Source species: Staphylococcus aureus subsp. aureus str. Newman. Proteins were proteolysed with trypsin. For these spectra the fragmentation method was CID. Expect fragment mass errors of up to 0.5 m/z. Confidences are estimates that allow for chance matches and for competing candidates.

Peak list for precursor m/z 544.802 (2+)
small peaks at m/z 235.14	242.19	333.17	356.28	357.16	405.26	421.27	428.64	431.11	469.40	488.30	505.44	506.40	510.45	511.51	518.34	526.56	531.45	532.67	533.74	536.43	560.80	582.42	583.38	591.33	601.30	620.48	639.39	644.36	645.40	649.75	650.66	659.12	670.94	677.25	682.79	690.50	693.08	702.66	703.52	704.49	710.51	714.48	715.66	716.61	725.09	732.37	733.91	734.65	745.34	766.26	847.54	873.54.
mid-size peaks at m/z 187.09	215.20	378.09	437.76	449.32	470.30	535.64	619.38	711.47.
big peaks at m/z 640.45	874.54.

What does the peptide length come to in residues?
A total of 10 residues.

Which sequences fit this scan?
  TLYAGIIDGR(+10.01): 0.99

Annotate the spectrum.
a2 = 187.09, b2 = 215.20, y2 = 242.19, y3 = 357.16, b3 = 378.09, a4 = 421.27, y8++ = 437.76, b4 = 449.32, y4 = 470.30, b5-H2O = 488.30, b5 = 506.40, p-H2O++ = 535.64, y5 = 583.38, b6-H2O = 601.30, b6 = 619.38, b6 13C = 620.48, y6 = 640.45, y7 = 711.47, b7-H2O = 714.48, b7 = 732.37, b8 = 847.54, y8 = 874.54

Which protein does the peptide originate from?
5-methyltetrahydropteroyltriglutamate--homocysteine methyltransferase (metE, A6QE38), residues 280 to 289.